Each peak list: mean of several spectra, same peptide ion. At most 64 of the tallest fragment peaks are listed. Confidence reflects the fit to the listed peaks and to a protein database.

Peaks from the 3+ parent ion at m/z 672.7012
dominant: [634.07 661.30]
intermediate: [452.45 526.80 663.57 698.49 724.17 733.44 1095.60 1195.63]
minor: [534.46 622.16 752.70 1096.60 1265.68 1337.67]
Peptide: (itraq8)-EAGSTMDVVAAQTK(itraq8)
Reliability: tentative
Next best: none
Identified fragments:
* 534.46 = a3 or y2-H2O
* 634.07 = y9 2+
* 724.17 = b12-H2O 2+
* 1095.60 = b8
* 1096.60 = b8 iso1
* 1265.68 = b10

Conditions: Sample organism: Arabidopsis thaliana. MS/MS fragmentation: CID. Expect fragment mass errors of up to 0.5 m/z.